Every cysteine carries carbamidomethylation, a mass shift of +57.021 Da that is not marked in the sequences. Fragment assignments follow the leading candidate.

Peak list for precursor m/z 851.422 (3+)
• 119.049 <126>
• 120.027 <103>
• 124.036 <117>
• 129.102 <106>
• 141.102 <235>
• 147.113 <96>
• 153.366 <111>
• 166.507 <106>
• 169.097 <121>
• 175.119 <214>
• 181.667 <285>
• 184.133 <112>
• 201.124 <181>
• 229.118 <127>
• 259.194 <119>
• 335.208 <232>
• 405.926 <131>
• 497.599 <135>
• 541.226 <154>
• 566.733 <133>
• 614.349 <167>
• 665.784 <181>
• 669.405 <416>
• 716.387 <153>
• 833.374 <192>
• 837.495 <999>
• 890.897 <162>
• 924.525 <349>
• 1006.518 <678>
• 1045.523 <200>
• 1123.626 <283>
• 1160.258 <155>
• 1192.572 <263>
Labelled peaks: 175.12 (y1 +R), 669.41 (y7), 335.21 (y7(2+)), 837.50 (y9 +PA), 924.53 (y10 +S), 1123.63 (y12 +AQ), 1006.52 (y20(2+)), 1192.57 (y24(2+)), 169.10 (b2 +PA), 541.23 (b6), 665.78 (b13(2+)), 141.10 (a2)
Sequence: PAGEADPYRDNGSVAQSPAPGGLGIR - fairly high
Molecular formula: C108H170N34O38; Matched intensity: 58%; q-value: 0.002; Species: Mycobacterium tuberculosis; Precursor neutral mass: 2551.244 Da; Stretches of unproven order: P1-A2, G3-D6, P7-S13, A15-Q16, P18-A19, P20-I25

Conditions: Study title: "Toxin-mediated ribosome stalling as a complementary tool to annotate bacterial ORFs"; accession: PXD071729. Sample from Mycobacterium tuberculosis H37Rv. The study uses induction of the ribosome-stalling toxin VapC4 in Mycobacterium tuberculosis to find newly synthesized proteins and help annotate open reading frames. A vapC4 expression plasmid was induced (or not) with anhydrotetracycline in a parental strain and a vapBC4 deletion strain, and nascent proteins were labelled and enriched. Digestion protease: trypsin. The measurements were made on Orbitrap Eclipse.